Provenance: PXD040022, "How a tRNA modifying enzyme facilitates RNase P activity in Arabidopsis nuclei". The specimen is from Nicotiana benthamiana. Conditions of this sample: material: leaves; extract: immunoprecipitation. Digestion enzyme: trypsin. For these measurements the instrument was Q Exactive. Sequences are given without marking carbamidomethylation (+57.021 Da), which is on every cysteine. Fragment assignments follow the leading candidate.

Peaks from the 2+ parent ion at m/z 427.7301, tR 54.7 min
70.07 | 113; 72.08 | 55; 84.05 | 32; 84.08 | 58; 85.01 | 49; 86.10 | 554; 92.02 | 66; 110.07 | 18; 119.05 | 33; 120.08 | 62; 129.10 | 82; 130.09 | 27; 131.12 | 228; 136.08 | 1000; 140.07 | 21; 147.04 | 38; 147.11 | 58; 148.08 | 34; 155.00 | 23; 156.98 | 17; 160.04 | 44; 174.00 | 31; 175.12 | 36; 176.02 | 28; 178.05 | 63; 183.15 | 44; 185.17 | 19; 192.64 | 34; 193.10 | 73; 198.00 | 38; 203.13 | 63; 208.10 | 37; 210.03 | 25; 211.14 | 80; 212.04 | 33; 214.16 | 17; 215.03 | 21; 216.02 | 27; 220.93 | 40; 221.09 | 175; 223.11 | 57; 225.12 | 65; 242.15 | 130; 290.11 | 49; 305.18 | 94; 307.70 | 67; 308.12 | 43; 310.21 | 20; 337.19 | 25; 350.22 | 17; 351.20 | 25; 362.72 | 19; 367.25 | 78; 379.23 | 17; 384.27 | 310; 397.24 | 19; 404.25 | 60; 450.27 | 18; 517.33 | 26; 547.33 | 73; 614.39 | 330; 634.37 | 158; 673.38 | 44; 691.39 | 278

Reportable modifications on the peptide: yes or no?
No, there is none to report.

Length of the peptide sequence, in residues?
It has 7 residues.

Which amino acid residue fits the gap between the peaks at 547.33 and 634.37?
Gap: 87.04 | Match: serine (S) | Residue mass: 87.03

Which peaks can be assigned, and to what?
y1 +K 147.11
y4 +RPF 547.33
y5 +S 634.37
y6 +G 691.39
b2 +YG 221.09
b3 +S 308.12
y1-H2O 129.10
y1-NH3 130.09
y6-H2O 673.38
y6-H2O++ 337.19
b3-H2O 290.11
a2 193.10
imm. P 70.07
imm. K-NH3 84.08
imm. F 120.08
imm. Y 136.08

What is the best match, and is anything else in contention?
YGSRPFK
How sure: probable

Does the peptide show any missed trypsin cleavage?
Zero.

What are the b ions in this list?
b2 and b3.

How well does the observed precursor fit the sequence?
Computed m/z 427.7296, giving +1.2 ppm error.

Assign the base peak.
m/z 136.08 is labelled imm. Y, which refers to the immonium ion of tyrosine.